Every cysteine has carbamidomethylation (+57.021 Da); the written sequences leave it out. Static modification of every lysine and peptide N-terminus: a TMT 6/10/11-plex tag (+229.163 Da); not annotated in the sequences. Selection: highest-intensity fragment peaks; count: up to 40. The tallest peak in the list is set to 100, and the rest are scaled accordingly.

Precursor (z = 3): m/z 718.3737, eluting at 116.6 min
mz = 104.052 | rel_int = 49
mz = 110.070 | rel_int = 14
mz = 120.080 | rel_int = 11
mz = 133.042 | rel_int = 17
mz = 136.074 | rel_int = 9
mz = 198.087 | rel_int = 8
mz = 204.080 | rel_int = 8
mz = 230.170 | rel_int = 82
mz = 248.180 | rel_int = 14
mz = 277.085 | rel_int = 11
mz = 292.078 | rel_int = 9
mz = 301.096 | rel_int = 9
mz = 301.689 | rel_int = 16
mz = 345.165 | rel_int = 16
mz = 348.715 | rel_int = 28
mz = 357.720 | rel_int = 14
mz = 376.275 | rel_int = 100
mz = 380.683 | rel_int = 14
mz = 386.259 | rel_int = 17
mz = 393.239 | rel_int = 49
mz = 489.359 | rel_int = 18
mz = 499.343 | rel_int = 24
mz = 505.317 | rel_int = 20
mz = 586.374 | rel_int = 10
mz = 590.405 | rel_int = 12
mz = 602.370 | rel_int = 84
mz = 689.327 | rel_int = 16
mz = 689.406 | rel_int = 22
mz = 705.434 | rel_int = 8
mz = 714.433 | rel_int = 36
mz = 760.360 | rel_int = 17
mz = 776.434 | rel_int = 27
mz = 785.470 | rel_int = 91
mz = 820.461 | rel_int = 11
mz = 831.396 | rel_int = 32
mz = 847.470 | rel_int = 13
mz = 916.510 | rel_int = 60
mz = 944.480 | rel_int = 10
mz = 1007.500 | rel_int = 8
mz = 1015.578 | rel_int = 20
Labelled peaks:
104.052: imm(M)
133.042: imm(C(cam))
230.170: tag ion
292.078: int(MC)
301.689: y3^2+
376.275: y1
386.259: b2
499.343: b3
505.317: y2
586.374: b4
602.370: y3
689.406: y4
714.433: b5
776.434: y5
785.470: b6
847.470: y6
916.510: b7
1007.500: y7
1015.578: b8
Peptide call: GVLSQAMVMCASSPEK
Certainty: 0.99
Competing matches: -
Molecular formula: C85[13C]8H159N21[15N]2O28S3; Matched intensity: 68%; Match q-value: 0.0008; Organism: Mus musculus; Precursor neutral mass: 2152.099 Da; Residues the ladder does not order: G1-V2
Likely interfering peptide: CGNQAAIM[Oxidation]ELDDTLK (3+, m/z 718.37): y2 489.359, y3 590.405, b4 689.327, y4 705.434, b5 760.360, y5 820.461, b6 831.396, b7 944.480

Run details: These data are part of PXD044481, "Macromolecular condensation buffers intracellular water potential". Sampled organism(s): Mus musculus. The digesting enzyme was trypsin. MS/MS on Q Exactive, fragmentation by HCD.